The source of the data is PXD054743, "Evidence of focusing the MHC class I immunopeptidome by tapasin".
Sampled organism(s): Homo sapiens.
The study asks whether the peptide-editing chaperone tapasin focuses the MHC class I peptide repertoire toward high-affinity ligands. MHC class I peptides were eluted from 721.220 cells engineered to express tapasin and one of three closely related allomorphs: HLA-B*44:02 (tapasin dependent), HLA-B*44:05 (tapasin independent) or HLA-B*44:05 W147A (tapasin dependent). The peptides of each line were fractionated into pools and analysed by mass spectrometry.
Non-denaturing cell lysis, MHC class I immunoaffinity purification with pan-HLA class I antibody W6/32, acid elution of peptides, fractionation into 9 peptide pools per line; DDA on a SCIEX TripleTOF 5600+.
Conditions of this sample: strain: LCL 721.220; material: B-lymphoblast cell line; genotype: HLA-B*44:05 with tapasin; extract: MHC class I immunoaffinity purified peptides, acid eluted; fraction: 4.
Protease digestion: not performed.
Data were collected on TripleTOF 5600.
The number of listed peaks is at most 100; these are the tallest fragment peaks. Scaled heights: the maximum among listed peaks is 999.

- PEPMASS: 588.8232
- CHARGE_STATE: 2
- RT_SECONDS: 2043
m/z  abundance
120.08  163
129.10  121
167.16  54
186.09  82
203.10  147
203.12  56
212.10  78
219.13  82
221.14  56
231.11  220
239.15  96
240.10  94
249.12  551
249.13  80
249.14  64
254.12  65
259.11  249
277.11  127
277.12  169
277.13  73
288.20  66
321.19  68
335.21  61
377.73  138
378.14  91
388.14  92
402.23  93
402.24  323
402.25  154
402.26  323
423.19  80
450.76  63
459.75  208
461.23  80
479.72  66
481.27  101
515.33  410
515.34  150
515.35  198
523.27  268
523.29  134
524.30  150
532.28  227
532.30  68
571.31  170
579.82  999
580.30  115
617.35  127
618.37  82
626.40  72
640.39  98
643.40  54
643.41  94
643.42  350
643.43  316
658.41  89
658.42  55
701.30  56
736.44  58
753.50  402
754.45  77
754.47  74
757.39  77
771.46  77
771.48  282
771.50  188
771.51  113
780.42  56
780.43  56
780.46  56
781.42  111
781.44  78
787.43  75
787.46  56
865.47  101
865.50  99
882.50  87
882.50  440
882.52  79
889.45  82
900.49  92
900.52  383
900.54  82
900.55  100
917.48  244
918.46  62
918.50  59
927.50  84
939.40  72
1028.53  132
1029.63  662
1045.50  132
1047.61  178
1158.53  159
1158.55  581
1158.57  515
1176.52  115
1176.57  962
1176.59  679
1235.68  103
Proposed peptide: EFEQKINRL
Confidence: 99%
Elemental formula: C52H85N15O16; Precursor error: +1.7 ppm; Protein's organism: Homo sapiens; Precursor neutral mass: 1175.632 Da; Residues whose order the peaks leave open: none
Explained peaks: 120.08 is immonium F, 249.12 is a2, 259.11 is b2-H2O, 277.12 is b2, 288.20 is y2, 377.73 is y6-NH3^2+, 388.14 is b3-H2O, 402.24 is y3, 450.76 is y7^2+, 515.33 is y4, 523.27 is b8^2+, 524.30 is y8^2+, 579.82 is parent-H2O^2+, 580.30 is parent-NH3^2+, 626.40 is y5-NH3, 643.42 is y5, 754.47 is y6-NH3, 757.39 is b6-H2O, 771.48 is y6, 882.52 is y7-H2O, 889.45 is b7, 900.52 is y7, 1028.53 is b8-NH3, 1047.61 is y8